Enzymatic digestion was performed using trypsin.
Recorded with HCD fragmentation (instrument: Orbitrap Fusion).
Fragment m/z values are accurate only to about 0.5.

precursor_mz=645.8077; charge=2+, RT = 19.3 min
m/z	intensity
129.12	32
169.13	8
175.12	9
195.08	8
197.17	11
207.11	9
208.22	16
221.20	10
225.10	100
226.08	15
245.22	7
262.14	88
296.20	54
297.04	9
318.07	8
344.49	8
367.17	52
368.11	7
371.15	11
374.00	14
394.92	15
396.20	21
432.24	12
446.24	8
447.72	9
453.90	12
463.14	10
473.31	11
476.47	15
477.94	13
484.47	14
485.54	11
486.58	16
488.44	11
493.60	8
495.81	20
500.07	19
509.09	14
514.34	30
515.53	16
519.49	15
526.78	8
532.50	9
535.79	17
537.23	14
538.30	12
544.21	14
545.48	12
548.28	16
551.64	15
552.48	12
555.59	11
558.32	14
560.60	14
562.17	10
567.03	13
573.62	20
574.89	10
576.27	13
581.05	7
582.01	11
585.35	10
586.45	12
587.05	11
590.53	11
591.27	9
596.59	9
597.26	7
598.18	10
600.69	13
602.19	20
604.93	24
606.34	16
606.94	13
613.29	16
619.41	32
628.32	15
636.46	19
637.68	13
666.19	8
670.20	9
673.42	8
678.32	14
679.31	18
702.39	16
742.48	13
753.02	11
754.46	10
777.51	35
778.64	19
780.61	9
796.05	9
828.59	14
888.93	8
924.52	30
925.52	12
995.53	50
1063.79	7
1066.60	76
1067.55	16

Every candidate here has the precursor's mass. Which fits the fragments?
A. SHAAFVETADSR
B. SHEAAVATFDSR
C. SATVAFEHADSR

Candidate A, SHAAFVETADSR. Match counts for b and y ions: 18 for A, 9 for B and 8 for C.

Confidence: 99%
Assigned peaks:
225.10 → b2
262.14 → y2
1066.60 → y10
296.20 → b3
367.17 → b4
995.53 → y9
777.51 → y7
514.34 → b5
924.52 → y8
778.64 → y7 isotope
1067.55 → y10 isotope
613.29 → b6
678.32 → y6
742.48 → b7
925.52 → y8 isotope
197.17 → a2
175.12 → y1
207.11 → b2-H2O
368.11 → b4 isotope
245.22 → y2-NH3